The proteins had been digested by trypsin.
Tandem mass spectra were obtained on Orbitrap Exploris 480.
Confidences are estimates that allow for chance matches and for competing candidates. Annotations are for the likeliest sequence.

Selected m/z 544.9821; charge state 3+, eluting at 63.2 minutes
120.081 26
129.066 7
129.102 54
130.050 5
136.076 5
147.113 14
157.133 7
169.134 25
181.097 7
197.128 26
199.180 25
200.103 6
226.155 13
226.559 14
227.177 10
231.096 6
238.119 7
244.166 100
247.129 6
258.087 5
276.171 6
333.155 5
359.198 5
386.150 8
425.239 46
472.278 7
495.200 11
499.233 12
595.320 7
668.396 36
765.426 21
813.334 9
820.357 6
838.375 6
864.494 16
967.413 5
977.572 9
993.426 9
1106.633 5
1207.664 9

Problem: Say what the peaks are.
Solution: {"y1-H2O": 129.10, "imm Y": 136.08, "y1": 147.11, "a2": 199.18, "b2": 227.18, "y4": 595.32, "y6": 765.43, "y7": 864.49, "y8": 977.57, "y9": 1106.63, "y10": 1207.66}

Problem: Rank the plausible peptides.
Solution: ILAQTEIVGLYERK (0.99)

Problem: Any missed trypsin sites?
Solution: Missed after R13; count 1.

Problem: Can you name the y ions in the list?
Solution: y1, y4, y6, y7, y8, y9 and y10.

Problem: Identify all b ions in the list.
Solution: b2.